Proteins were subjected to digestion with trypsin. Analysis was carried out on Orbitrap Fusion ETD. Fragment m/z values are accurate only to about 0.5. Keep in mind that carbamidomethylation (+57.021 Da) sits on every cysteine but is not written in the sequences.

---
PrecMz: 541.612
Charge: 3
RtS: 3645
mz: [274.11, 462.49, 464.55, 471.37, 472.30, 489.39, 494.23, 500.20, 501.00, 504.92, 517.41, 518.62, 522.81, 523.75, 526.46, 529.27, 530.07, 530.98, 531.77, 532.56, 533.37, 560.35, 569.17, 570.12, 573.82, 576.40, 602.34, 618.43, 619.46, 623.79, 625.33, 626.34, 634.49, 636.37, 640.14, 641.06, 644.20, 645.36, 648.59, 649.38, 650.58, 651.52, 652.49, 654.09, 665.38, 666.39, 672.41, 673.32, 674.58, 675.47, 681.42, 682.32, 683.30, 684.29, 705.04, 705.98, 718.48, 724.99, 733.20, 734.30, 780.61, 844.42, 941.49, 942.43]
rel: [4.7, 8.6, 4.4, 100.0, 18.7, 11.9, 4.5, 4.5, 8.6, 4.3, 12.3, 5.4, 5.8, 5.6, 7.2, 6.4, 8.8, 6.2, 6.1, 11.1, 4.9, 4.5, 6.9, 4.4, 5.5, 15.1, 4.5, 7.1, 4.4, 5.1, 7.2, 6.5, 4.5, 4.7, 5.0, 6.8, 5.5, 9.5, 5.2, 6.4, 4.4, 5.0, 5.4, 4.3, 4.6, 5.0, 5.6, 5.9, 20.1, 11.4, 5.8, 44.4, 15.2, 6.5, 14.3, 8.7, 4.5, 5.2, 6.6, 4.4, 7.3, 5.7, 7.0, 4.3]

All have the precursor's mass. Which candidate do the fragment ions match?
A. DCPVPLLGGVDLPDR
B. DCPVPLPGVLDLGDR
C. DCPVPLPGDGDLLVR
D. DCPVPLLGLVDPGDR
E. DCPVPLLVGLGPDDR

Choice C, DCPVPLPGDGDLLVR.

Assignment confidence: very high, 99%
Labelled peaks: y2 (274.11) | y4 (500.20) | y6 (672.41) | y8 (844.42) | y9 (941.49) | y9 2+ (471.37) | y11 2+ (576.40) | y13 2+ (674.58) | b5 (569.17) | b6 (682.32) | y9-H2O 2+ (462.49) | b6 13C (683.30) | y9 13C (942.43)